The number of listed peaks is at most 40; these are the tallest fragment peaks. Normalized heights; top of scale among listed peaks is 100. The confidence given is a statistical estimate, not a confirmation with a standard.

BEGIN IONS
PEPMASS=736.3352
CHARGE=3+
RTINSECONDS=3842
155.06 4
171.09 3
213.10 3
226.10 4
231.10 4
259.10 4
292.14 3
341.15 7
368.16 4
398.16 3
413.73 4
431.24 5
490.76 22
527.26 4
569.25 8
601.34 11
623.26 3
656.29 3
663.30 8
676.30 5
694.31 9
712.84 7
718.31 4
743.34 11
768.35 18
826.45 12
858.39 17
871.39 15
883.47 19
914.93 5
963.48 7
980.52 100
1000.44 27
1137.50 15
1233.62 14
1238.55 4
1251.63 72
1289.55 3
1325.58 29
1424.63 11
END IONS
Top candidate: SGSFIYQVSTHEQSESAHGR
Probability: 0.50
Alternatives: SGSFLYQVSTHEQSESAHGR, 0.50
I/L variants: identical fragment masses.
Marked peaks, assuming the first:
1325.58 y12
1000.44 y9
768.35 y14-NH3++
858.39 y15++
871.39 y8
1137.50 y10
743.34 y7
1424.63 y13
569.25 y10++
663.30 y12++
712.84 y13++
914.93 y16++
527.26 y5
368.16 internal THE
1238.55 y11

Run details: The sample originates from Homo sapiens. Sample details: material: skin tissue, formalin-fixed paraffin-embedded, laser-capture microdissected; clinical group: normal skin. Proteolysis was carried out with trypsin. These spectra were measured on LTQ Orbitrap.